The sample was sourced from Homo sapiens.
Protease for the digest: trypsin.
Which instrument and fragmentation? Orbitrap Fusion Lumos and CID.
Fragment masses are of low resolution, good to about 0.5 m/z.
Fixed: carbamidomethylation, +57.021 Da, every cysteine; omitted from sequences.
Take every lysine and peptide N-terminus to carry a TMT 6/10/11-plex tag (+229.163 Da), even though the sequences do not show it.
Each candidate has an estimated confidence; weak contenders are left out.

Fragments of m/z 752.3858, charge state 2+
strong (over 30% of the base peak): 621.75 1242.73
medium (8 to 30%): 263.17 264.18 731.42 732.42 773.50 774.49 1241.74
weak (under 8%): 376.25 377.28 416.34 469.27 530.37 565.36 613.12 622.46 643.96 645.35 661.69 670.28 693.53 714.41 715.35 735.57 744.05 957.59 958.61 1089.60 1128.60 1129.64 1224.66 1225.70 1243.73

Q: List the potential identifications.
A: SVNDQPSGNLPF, 0.99

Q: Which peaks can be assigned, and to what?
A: 263.17 is y2, 376.25 is y3, 731.42 is y7, 416.34 is b2, 645.35 is b4, 773.50 is b5, 957.59 is b7, 1128.60 is b9, 1241.74 is b10, 714.41 is y7-NH3, 1224.66 is b10-NH3

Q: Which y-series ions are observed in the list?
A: y2, y3 and y7.